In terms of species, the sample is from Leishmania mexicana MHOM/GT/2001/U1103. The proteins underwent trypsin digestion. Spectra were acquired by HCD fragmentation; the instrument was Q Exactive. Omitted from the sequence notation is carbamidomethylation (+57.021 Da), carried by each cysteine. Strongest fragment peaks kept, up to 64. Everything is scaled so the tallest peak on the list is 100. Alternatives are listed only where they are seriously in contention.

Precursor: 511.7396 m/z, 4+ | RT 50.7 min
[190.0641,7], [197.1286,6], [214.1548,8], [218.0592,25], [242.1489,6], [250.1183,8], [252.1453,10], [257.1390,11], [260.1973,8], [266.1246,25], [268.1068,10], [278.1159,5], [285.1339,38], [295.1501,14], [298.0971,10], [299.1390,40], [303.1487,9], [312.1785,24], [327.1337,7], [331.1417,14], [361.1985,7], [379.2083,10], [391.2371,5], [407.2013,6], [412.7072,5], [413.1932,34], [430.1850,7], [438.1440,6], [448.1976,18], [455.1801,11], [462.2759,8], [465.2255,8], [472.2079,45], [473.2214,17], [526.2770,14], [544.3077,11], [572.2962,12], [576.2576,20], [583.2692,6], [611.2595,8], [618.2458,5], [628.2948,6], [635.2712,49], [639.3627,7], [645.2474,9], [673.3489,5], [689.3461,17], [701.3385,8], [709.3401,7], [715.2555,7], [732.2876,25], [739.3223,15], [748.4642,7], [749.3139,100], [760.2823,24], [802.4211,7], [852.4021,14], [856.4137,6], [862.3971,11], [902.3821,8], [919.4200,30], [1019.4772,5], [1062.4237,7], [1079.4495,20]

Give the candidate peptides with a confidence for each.
YYFHQLICGINYCHR
Est. probability: 0.99

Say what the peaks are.
749.31 (y5); 635.27 (y4); 472.21 (y3); 299.14 (a2); 285.13 (internal FH); 413.19 (internal FHQ); 919.42 (y7); 218.06 (internal CG); 266.12 (internal HQ); 732.29 (y5-17); 312.18 (y2); 576.26 (internal YFHQ); 1079.45 (y8); 448.20 (internal YFH); 739.32 (b5); 295.15 (y2-17); 526.28 (internal FHQL); 852.40 (b6); 331.14 (internal ICG); 862.40 (y6); 257.14 (internal FH-28); 455.18 (y3-17); 379.21 (internal HQL); 298.10 (internal CH); 250.12 (internal NY-28); 214.15 (internal QL-28); 611.26 (b4); 327.13 (b2); 190.06 (internal CG-28); 1062.42 (y8-17); 438.14 (internal NYC); 242.15 (internal QL); 583.27 (a4); 618.25 (y4-17); 278.12 (internal NY)

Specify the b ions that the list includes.
b2, b4, b5 and b6.